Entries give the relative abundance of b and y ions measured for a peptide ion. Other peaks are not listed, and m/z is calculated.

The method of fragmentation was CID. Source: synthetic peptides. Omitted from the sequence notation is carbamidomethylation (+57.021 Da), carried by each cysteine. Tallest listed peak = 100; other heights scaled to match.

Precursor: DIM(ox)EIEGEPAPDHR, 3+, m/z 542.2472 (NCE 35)
156.593	1	y2^2
175.119	2	y1
214.106	1	y3^2
229.118	10	b2
262.632	6	y4^2
298.151	2	y5^2
312.178	10	y2
346.677	22	y6^2
376.154	12	b3
411.199	1	y7^2
427.205	1	y3
439.709	21	y8^2
504.231	40	y9^2
505.196	17	b4
524.258	37	y4
560.773	15	y10^2
595.295	4	y5
618.280	13	b5
625.294	48	y11^2
692.347	64	y6
698.812	100	y12^2
725.811	2	b13^2
747.323	8	b6
755.354	2	y13^2
804.344	2	b7
821.390	1	y7
878.411	1	y8
933.387	8	b8
1007.454	1	y9
1101.477	1	b10
1313.557	1	b12

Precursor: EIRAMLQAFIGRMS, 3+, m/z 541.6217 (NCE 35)
197.099	1	y3^2
200.121	1	b3^2
235.640	1	b4^2
237.090	3	y2
243.134	6	b2
282.152	9	y5^2
301.160	1	b5^2
355.686	13	y6^2
357.702	4	b6^2
391.205	5	y7^2
393.191	9	y3
399.235	3	b3
421.731	17	b7^2
450.213	100	y4
455.234	13	y8^2
457.250	53	b8^2
470.272	6	b4
530.784	48	b9^2
563.297	54	y5
577.296	1	y10^2
587.326	92	b10^2
601.313	3	b5
612.815	1	y11^2
615.837	10	b11^2
690.866	5	y12^2
693.887	36	b12^2
710.365	35	y6
714.397	6	b6
747.408	1	y13^2
759.408	46	b13^2
781.403	16	y7
842.455	8	b7
909.461	2	y8
913.492	11	b8
1022.545	1	y9
1060.561	9	b9

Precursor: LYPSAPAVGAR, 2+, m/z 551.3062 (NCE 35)
175.119	1	y1
237.145	1	y5^2
246.156	1	y2
277.155	5	b2
285.672	1	y6^2
303.178	1	y3
321.190	1	y7^2
374.207	1	b3
402.246	1	y4
413.233	100	y9^2
461.239	1	b4
473.283	1	y5
494.764	1	y10^2
532.277	3	b5
570.336	4	y6
629.329	1	b6
641.373	1	y7
700.366	1	b7
728.405	1	y8
799.435	1	b8
825.458	17	y9
856.456	1	b9
927.493	1	b10
988.521	1	y10

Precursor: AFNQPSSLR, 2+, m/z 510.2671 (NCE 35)
175.119	2	y1
219.113	8	b2
280.164	1	y5^2
288.203	2	y2
333.156	8	b3
344.193	1	y6^2
375.235	3	y3
401.214	38	y7^2
461.214	40	b4
462.267	12	y4
474.749	6	y8^2
558.267	2	b5
559.320	100	y5
645.299	2	b6
687.378	15	y6
732.331	1	b7
801.421	26	y7
845.415	3	b8
948.490	1	y8

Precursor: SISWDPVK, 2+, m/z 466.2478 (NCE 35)
147.113	1	y1
201.123	24	b2
246.181	1	y2
288.155	3	b3
322.674	1	y5^2
343.234	4	y3
366.190	3	y6^2
422.732	1	y7^2
474.235	1	b4
589.262	2	b5
644.340	6	y5
686.314	1	b6
731.372	100	y6
785.383	2	b7
844.456	1	y7

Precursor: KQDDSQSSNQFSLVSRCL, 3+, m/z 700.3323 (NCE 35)
244.111	1	b4^2
257.161	1	b2
268.136	3	y4^2
292.133	12	y2
372.188	2	b3
374.213	1	y6^2
395.172	2	b7^2
417.729	3	y7^2
448.234	18	y3
487.215	3	b4
491.263	4	y8^2
535.266	48	y4
555.292	3	y9^2
559.739	15	b10^2
574.247	4	b5
612.314	10	y10^2
633.273	33	b11^2
634.334	60	y5
655.830	13	y11^2
676.789	18	b12^2
699.346	1	y12^2
702.305	1	b6
733.331	23	b13^2
747.418	14	y6
763.375	2	y13^2
782.866	52	b14^2
789.337	5	b7
806.891	4	y14^2
826.382	19	b15^2
834.450	25	y7
864.404	4	y15^2
876.369	6	b8
904.432	100	b16^2
921.918	3	y16^2
981.519	11	y8
984.447	42	b17^2
985.947	46	y17^2
990.412	4	b9
1109.577	1	y9
1118.471	3	b10
1223.620	1	y10
1265.539	2	b11
1310.652	1	y11
1352.571	1	b12
1397.684	1	y12
1465.655	1	b13
1564.724	1	b14

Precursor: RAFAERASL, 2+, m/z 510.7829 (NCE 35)
219.134	12	y2
228.146	3	b2
288.150	1	b5^2
288.161	1	y5^2
290.171	3	y3
366.201	68	b6^2
375.214	8	b3
397.214	1	y7^2
401.720	21	b7^2
432.732	1	y8^2
445.236	100	b8^2
446.251	80	b4
446.272	80	y4
575.294	61	b5
575.315	61	y5
646.352	11	y6
731.395	1	b6
793.420	28	y7
802.432	1	b7
864.457	44	y8

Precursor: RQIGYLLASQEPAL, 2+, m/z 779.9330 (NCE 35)
285.167	1	b2
300.192	38	y3
398.251	4	b3
422.756	1	b7^2
429.234	7	y4
455.272	1	b4
458.274	1	b8^2
501.790	1	b9^2
557.293	4	y5
565.819	2	b10^2
618.336	12	b5
630.341	14	b11^2
644.325	22	y6
678.867	8	b12^2
714.386	33	b13^2
715.362	25	y7
731.420	21	b6
828.446	13	y8
844.504	38	b7
915.541	48	b8
941.530	10	y9
1002.573	14	b9
1104.594	2	y10
1130.632	22	b10
1161.615	4	y11
1259.674	100	b11
1274.699	2	y12
1427.764	1	b13

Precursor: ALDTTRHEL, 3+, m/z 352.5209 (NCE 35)
132.102	1	y1
185.128	28	b2
261.145	1	y2
277.656	1	y4^2
300.155	2	b3
329.680	1	b6^2
378.704	11	y6^2
398.203	1	y3
398.209	1	b7^2
401.203	1	b4
436.217	100	y7^2
462.730	1	b8^2
492.759	59	y8^2
502.251	1	b5
554.305	1	y4
655.352	1	y5
658.352	1	b6
756.400	1	y6
795.411	1	b7

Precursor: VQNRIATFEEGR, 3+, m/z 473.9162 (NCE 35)
175.119	2	y1
181.095	1	y3^2
228.134	17	b2
232.140	10	y2
245.616	1	y4^2
249.643	7	b4^2
306.185	7	b5^2
319.151	18	y5^2
341.703	17	b6^2
342.177	17	b3
361.183	24	y3
369.674	13	y6^2
392.227	11	b7^2
405.193	2	y7^2
461.735	2	y8^2
465.761	10	b8^2
490.226	42	y4
498.278	3	b4
530.283	11	b9^2
539.786	3	y9^2
594.804	6	b10^2
596.807	100	y10^2
611.362	8	b5
623.315	1	b11^2
637.294	33	y5
660.836	20	y11^2
682.399	15	b6
738.342	25	y6
783.447	10	b7
809.379	6	y7
922.463	1	y8
930.516	2	b8

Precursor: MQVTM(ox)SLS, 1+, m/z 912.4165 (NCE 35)
260.106	1	b2
306.166	1	y3
359.175	1	b3
453.201	4	y4
460.222	2	b4
554.249	10	y5
607.258	13	b5
653.317	5	y6
694.290	15	b6
781.376	1	y7
807.374	100	b7

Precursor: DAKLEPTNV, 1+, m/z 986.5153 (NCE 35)
315.166	3	b3
333.177	1	y3
428.250	8	b4
430.230	42	y4
557.293	100	b5
559.272	9	y5
654.346	5	b6
672.356	5	y6
755.393	9	b7
800.451	18	y7
869.436	19	b8
871.488	35	y8

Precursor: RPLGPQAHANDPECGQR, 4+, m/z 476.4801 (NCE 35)
175.119	1	y1
180.603	1	y3^2
184.126	1	b3^2
254.161	1	b2
260.618	27	y4^2
286.496	1	b8^3
303.178	2	y2
310.175	1	b9^3
325.140	1	y5^2
325.193	1	b6^2
348.190	1	b10^3
360.199	30	y3
367.245	1	b3
373.666	8	y6^2
386.532	2	b11^3
395.168	1	y10^3
418.848	25	y11^3
418.883	25	b12^3
424.267	1	b4
429.241	1	b8^2
431.180	1	y7^2
461.897	100	b13^3
464.759	2	b9^2
488.201	1	y8^2
512.892	1	y14^3
515.241	19	b14^3
520.230	70	y4
521.319	19	b5
523.720	1	y9^2
534.248	1	b15^3
550.586	1	y15^3
576.934	1	b16^3
579.294	71	b11^2
627.768	18	y11^2
627.821	18	b12^2
649.272	2	y5
649.378	2	b6
692.342	49	b13^2
720.415	1	b7
740.323	1	y13^2
746.325	1	y6
768.834	1	y14^2
772.357	1	b14^2
800.868	1	b15^2